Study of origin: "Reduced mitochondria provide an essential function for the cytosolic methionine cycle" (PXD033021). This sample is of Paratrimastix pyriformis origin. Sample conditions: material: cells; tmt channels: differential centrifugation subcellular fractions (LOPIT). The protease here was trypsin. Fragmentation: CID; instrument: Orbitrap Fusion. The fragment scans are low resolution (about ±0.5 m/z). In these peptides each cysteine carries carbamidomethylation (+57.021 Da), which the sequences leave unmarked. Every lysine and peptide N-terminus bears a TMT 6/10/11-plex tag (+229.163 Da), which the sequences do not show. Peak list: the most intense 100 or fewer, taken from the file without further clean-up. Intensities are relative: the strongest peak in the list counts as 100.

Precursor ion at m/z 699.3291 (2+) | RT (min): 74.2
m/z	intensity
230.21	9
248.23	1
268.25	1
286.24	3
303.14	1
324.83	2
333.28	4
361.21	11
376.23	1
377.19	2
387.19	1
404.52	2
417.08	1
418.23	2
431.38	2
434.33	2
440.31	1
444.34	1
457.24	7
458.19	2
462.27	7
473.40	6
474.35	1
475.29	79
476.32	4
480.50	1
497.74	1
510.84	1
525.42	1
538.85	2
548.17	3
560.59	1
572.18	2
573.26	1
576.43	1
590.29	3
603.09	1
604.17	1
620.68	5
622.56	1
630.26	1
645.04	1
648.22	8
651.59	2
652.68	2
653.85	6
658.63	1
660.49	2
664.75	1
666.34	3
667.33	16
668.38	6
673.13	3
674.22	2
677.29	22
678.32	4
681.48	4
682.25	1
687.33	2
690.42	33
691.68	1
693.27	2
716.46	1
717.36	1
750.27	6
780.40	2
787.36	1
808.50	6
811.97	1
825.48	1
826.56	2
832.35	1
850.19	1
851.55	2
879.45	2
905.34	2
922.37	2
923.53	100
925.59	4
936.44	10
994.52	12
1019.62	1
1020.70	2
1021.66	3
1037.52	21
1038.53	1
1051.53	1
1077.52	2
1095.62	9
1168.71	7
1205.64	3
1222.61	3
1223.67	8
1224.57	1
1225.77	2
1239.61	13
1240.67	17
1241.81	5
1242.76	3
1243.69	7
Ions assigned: 475.29 is y4, 590.29 is y5 +D, 750.27 is y6 +C, 936.44 is y7 +W, 1037.52 is y8 +T, 361.21 is b1 +M, 462.27 is b2 +T, 648.22 is b3 +W, 808.50 is b4 +C, 923.53 is b5 +D, 994.52 is b6 +A, 1095.62 is b7 +T, 1223.67 is b8 +Q, 286.24 is y2-NH3, 457.24 is y4-H2O, 1077.52 is b7-H2O, 1205.64 is b8-H2O, 333.28 is a1, 780.40 is a4, 690.42 is precursor-H2O²⁺, 476.32 is y4 M+1, 1038.53 is y8 M+1, 1224.57 is b8 M+1
Plausible peptides: {"MTWCDATQR": "very strong, 99%"}
Modifications: only the fixed ones | Molecular formula: C55[13C]4H93N16[15N]O18S2 | Share of listed intensity explained: 60% | Bonds covered: 8 of 8 | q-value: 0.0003 | Measured neutral mass: 1396.644 Da | Residues the ladder does not order: none